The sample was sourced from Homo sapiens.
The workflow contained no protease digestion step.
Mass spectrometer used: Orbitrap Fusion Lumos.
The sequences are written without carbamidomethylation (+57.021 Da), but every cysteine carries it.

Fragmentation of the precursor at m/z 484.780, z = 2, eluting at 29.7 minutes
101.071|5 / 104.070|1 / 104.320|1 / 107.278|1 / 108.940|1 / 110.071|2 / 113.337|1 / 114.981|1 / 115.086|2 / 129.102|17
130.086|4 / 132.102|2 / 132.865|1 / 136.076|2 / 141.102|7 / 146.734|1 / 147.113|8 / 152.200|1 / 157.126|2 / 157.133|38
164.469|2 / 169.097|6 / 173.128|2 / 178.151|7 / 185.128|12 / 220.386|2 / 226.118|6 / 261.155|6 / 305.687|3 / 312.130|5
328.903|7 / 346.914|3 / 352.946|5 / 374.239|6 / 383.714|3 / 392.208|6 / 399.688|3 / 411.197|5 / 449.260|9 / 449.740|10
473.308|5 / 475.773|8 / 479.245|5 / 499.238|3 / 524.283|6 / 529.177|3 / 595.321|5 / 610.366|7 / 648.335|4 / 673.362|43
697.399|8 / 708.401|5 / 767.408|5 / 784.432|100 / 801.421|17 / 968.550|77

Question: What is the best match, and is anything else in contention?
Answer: ALSSHVLNK
Probability correct: 99%
Not ruled out: none in contention

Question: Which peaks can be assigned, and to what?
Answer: 147.113 -> y1+, 261.155 -> y2+, 374.239 -> y3+, 473.308 -> y4+, 610.366 -> y5+, 305.687 -> y5++, 697.399 -> y6+, 784.432 -> y7+, 449.260 -> y8++, 185.128 -> b2+, 595.321 -> b6+, 708.401 -> b7+, 129.102 -> y1-H2O+, 130.086 -> y1-NH3+, 767.408 -> y7-NH3+, 383.714 -> y7-H2O++, 157.133 -> a2+, 475.773 -> p-H2O++, 968.550 -> p+, 312.130 -> int. SSH, 411.197 -> int. SSHV, 110.071 -> H immonium

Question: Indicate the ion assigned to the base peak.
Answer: m/z 784.432, ion y7+, the last 7 residues (SSHVLNK), charge 1+.